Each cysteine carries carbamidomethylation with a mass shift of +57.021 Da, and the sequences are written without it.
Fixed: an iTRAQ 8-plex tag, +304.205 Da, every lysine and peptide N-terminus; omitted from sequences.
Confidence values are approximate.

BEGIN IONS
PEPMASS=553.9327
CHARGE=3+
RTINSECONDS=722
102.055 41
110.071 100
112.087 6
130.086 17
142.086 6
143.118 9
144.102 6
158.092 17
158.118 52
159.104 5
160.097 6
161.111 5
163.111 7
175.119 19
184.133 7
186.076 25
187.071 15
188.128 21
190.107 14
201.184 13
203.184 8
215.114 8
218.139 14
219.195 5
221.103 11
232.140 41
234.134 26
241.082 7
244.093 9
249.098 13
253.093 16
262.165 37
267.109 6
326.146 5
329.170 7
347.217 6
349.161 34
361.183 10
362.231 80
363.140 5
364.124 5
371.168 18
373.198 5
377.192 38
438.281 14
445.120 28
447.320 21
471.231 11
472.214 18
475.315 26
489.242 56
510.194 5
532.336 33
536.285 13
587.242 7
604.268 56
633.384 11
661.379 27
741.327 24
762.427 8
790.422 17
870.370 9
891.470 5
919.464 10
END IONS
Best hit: GIGEEEHDQEGR
Confidence: very strong, 99%
Other candidates: -
Modifications: only the fixed ones | Monoisotopic mass: 1658.7803 Da | Precursor error: -2.4 ppm | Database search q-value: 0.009 | From protein: DNA repair nuclease/redox regulator APEX1 (Apex1, P43138) | Precursor neutral mass: 1658.776 Da
Peak annotations: 102.06 immonium E; 110.07 immonium H; 112.09 immonium R-NH3; 158.09 y1-NH3; 175.12 y1; 187.07 internal GE; 215.11 y2-NH3; 232.14 y2; 244.09 internal DQ; 249.10 internal EH-H2O; 253.09 internal HD; 267.11 internal EH; 361.18 y3; 362.23 b1; 371.17 y6(2+); 447.32 a2; 471.23 y4-H2O; 472.21 y4-NH3; 475.32 b2; 489.24 y4; 510.19 internal EHDQ; 532.34 b3; 587.24 y5-NH3; 604.27 y5; 633.38 a4; 661.38 b4; 741.33 y6; 762.43 a5; 790.42 b5; 870.37 y7; 891.47 a6; 919.46 b6

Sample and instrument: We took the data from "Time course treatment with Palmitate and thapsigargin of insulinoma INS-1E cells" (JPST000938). Sample origin: Rattus rattus. Sample details: material: INS-1E insulinoma cells; strain: INS-1E. Protease used: trypsin. The instrument was LTQ Orbitrap Velos, and the fragmentation method was HCD.